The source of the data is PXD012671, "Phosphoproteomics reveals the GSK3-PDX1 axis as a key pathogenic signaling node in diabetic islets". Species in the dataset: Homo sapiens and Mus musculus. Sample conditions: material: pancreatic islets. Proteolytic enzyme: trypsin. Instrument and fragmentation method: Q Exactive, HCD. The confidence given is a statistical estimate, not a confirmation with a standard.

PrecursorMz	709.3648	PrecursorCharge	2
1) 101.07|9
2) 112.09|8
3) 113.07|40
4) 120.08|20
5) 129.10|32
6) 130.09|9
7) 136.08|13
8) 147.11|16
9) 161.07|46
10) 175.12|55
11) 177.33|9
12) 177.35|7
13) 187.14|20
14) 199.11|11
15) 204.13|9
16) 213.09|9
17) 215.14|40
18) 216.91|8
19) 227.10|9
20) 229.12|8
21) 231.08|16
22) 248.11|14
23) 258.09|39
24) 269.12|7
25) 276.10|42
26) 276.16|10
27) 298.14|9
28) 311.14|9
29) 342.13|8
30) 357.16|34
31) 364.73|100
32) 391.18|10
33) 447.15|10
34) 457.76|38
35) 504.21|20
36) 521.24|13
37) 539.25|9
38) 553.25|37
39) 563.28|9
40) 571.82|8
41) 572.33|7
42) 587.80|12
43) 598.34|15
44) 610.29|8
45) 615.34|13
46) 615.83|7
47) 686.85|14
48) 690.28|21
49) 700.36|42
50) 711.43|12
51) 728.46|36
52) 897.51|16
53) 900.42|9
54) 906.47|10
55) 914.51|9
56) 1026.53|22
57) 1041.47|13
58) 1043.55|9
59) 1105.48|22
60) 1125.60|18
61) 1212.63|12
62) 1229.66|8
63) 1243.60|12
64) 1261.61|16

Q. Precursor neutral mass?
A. 1416.715 Da, obtained as 2 × (m/z − 1.00728).

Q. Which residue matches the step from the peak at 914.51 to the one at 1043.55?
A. The step is 129.04; glutamate (E) has residue mass 129.04 and matches it.

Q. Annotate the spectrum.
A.
175.12,y1
728.46,y6
364.73,y6^2
914.51,y8
457.76,y8^2
1043.55,y9
571.82,y10^2
1229.66,y11
615.34,y11^2
276.10,b2
504.21,b4
690.28,b6
1243.60,b11
598.34,y5-NH3
711.43,y6-NH3
897.51,y8-NH3
1026.53,y9-NH3
1125.60,y10-NH3
1212.63,y11-NH3
258.09,b2-H2O
357.16,b3-H2O
161.07,a1
248.11,a2
700.36,prec-H2O^2
229.12,internal-VE
112.09,imm(R-NH3)

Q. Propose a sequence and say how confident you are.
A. (+57.02)-MSVEADINGLRR
Confidence: 85%

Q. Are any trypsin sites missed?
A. Yes, 1; the enzyme did not cut after R11.